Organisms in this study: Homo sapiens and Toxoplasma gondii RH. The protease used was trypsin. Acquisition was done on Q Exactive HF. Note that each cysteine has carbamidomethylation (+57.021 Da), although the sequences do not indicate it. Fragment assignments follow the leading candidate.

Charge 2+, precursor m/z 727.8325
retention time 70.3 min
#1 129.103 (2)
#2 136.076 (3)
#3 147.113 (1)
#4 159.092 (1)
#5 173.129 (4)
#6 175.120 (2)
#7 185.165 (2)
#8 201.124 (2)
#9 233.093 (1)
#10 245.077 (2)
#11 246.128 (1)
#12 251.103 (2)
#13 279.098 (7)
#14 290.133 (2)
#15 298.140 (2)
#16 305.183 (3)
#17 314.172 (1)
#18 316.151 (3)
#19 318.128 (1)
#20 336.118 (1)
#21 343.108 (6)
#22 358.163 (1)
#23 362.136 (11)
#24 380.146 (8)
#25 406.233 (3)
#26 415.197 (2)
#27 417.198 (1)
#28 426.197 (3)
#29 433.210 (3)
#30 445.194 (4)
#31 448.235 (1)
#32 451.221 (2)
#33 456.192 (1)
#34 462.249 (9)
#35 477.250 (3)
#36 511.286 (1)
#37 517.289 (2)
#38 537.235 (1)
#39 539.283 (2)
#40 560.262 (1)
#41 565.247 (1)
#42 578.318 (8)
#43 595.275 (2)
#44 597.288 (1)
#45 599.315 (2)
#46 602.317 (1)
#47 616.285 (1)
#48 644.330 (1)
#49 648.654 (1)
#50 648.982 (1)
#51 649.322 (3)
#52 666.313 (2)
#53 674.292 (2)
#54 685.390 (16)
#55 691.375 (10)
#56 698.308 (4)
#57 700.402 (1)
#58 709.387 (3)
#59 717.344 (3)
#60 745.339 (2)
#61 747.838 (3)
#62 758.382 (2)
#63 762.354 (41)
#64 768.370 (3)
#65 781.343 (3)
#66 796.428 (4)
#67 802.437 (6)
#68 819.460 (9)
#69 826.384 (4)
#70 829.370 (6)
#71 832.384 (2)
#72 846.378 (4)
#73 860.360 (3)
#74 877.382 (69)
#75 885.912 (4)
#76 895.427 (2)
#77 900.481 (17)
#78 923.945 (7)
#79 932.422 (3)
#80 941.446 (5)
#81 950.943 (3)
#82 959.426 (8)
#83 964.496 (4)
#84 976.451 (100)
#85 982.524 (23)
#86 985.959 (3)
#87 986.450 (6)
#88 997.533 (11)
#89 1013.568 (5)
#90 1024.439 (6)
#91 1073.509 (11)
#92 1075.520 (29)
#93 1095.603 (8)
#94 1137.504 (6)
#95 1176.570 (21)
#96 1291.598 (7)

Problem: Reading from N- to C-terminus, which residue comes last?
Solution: R, arginine.

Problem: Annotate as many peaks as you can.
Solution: 175.120 -> y_1; 462.249 -> y_3; 762.354 -> y_6; 877.382 -> y_7; 976.451 -> y_8; 1075.520 -> y_9; 1176.570 -> y_10; 1291.598 -> y_11; 279.098 -> b_2; 380.146 -> b_3; 674.292 -> y_5-NH3; 860.360 -> y_7-NH3; 959.426 -> y_8-NH3; 362.136 -> b_3-H2O; 251.103 -> a_2; 173.129 -> internal TV-CO; 201.124 -> internal TV; 298.140 -> internal DTV-H2O; 314.172 -> internal VVD; 316.151 -> internal DTV; 136.076 -> imm Y; 159.092 -> imm W

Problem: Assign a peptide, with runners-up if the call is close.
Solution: YDTVVDANDTWR
Conf.: 0.99

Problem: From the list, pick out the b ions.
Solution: b2 and b3.

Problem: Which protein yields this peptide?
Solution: Acyl-CoA thioester hydrolase, putative (BN1205_080980, A0A125YI82, Toxoplasma gondii), residues 469 to 480.